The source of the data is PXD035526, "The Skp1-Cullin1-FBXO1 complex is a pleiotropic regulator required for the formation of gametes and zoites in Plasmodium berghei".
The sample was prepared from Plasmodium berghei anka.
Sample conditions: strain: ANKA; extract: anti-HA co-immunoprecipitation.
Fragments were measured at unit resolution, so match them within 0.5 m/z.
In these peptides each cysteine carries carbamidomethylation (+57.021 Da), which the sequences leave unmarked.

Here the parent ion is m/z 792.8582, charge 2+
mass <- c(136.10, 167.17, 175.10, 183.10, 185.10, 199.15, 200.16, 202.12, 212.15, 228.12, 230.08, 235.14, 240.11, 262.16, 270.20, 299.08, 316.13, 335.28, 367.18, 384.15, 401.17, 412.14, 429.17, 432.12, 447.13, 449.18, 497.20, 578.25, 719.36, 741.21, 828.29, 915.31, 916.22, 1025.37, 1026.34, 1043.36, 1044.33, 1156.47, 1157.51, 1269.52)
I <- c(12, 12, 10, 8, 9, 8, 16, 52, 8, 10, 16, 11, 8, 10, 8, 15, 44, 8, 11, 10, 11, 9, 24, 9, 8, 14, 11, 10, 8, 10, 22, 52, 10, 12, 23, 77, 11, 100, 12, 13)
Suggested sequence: SNNIIQSSYENCR
ID confidence: 99%
Alternative assignments: n/a
Modifications: only the fixed ones; Monoisotopic mass: 1583.6998 Da; Precursor error: +1.3 ppm; Bonds covered: 11 of 12; Observed mass: 1583.702 Da
Fragment assignments:
m/z 175.10: y1
m/z 335.28: y2
m/z 449.18: y3
m/z 578.25: y4
m/z 741.21: y5
m/z 828.29: y6
m/z 915.31: y7
m/z 1043.36: y8
m/z 1156.47: y9
m/z 1269.52: y10
m/z 202.12: b2
m/z 316.13: b3
m/z 429.17: b4
m/z 432.12: y3-NH3
m/z 1025.37: y8-H2O
m/z 1026.34: y8-NH3
m/z 185.10: b2-NH3
m/z 299.08: b3-NH3
m/z 412.14: b4-NH3
m/z 401.17: a4
m/z 136.10: Y immonium
m/z 916.22: y7 isotope
m/z 1044.33: y8 isotope
m/z 1157.51: y9 isotope